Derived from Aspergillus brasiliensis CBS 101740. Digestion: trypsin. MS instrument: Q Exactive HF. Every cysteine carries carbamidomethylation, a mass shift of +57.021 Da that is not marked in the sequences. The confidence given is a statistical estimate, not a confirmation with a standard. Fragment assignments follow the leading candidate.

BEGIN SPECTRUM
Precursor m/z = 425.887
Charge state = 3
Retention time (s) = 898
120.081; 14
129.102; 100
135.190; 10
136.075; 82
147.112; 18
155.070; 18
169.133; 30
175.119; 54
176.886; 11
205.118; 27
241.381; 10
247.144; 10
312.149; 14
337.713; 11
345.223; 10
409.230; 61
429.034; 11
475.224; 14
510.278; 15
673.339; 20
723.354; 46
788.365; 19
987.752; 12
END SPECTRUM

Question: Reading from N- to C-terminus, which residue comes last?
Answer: Arginine (R).

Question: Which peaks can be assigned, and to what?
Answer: 175.119 y1 | 409.230 y3 | 205.118 y3²⁺ | 510.278 y4 | 673.339 y5 | 788.365 y6 | 136.075 imm Y

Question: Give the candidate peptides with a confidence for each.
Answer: KYPVDYTPHR
P(correct): 0.99

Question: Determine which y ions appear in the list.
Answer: y1, y3, y4, y5 and y6.

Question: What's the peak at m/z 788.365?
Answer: The ion y6 accounts for m/z 788.365: the last 6 residues (DYTPHR), charge 1+.

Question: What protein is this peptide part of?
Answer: Cytochrome b5 heme-binding domain-containing protein (ASPBRDRAFT_126574, A0A1L9UHI3), residues 193 to 202.

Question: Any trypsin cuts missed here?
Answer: The missed-cleavage count is 1, with no cut after K1.